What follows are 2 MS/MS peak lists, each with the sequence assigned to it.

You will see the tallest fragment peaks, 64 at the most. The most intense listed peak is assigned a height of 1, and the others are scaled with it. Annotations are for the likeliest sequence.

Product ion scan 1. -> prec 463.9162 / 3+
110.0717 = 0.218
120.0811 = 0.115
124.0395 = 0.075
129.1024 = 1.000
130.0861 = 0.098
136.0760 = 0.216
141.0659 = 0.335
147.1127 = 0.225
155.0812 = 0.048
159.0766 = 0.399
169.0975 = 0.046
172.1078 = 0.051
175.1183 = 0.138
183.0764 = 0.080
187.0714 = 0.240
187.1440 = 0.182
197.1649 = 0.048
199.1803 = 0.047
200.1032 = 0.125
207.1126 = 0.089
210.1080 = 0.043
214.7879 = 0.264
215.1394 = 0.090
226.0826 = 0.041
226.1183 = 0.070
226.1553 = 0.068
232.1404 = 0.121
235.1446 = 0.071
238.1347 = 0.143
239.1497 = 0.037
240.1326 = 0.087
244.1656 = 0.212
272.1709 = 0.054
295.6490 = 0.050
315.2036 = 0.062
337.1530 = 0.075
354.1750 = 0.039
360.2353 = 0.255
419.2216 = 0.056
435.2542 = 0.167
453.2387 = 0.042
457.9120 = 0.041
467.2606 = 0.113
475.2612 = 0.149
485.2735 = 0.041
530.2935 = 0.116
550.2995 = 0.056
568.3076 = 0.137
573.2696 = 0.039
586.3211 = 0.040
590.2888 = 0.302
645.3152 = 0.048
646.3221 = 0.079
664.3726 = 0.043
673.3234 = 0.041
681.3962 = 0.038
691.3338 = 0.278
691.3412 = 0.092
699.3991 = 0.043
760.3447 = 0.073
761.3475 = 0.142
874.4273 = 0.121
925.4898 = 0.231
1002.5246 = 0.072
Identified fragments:
m/z 175.1183: y1 +R
m/z 232.1404: y2 +G
m/z 360.2353: y3 +K
m/z 475.2612: y4 +D
m/z 238.1347: y4++
m/z 590.2888: y5 +N[Deamidated]
m/z 295.6490: y5++
m/z 691.3338: y6 +T
m/z 453.2387: y8++ +TI
m/z 485.2735: b4
m/z 586.3211: b5 +T
m/z 699.3991: b6 +I
m/z 172.1078: y3-NH3++
m/z 573.2696: y5-NH3
m/z 673.3234: y6-H2O
m/z 226.0826: b2-H2O
m/z 354.1750: b3-H2O
m/z 467.2606: b4-H2O
m/z 568.3076: b5-H2O
m/z 681.3962: b6-H2O
m/z 457.9120: parent-H2O+++
Peptide matches:
1. ENKITITN[Deamidated]DKGR, probability 0.99

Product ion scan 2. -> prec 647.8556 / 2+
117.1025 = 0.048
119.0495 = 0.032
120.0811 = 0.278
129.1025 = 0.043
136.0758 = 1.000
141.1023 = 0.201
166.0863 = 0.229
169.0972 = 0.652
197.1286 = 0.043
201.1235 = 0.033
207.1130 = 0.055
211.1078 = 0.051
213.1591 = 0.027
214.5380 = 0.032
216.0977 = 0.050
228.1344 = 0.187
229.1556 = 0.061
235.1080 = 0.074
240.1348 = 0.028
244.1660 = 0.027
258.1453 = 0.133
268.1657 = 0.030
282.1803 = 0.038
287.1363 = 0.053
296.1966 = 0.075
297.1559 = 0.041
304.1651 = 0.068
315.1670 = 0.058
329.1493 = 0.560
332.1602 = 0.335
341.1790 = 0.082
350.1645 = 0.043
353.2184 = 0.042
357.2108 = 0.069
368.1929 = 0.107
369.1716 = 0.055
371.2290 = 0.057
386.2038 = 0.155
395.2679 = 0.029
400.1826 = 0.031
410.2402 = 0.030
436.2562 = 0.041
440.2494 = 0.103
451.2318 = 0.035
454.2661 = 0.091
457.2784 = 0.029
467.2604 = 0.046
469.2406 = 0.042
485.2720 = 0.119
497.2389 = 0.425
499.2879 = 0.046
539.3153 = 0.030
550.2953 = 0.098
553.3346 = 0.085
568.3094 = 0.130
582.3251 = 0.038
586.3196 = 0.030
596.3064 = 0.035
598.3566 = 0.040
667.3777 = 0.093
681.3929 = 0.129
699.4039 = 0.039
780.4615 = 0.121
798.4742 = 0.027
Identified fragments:
m/z 166.0863: y1 +F
m/z 329.1493: y2 +Y
m/z 400.1826: y3 +A
m/z 497.2389: y4 +P
m/z 596.3064: y5 +V
m/z 228.1344: b2 +VQ
m/z 315.1670: b3 +S
m/z 386.2038: b4 +A
m/z 485.2720: b5 +V
m/z 598.3566: b6 +I
m/z 699.4039: b7 +T
m/z 798.4742: b8 +V
m/z 211.1078: b2-NH3
m/z 297.1559: b3-H2O
m/z 368.1929: b4-H2O
m/z 467.2604: b5-H2O
m/z 681.3929: b7-H2O
m/z 780.4615: b8-H2O
m/z 457.2784: a5
m/z 141.1023: internal PA-CO
m/z 169.0972: internal PA
m/z 197.1286: internal VP
m/z 201.1235: internal TV
m/z 207.1130: internal AY-CO
m/z 213.1591: internal VI
m/z 216.0977: internal QS
m/z 235.1080: internal AY
m/z 240.1348: internal SAV-H2O
m/z 258.1453: internal SAV
m/z 268.1657: internal VPA
m/z 287.1363: internal QSA
m/z 332.1602: internal PAY
m/z 371.2290: internal SAVI
m/z 120.0811: F immonium
m/z 136.0758: Y immonium
Peptide matches:
1. VQSAVITVPAYF, probability 0.99

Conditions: The sample derives from Mus musculus. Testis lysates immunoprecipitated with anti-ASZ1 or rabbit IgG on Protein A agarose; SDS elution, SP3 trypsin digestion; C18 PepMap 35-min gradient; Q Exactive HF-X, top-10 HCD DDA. Proteolysis: trypsin. Multiply charged fragments may be listed at their singly charged m/z, since the data were charge-deconvoluted.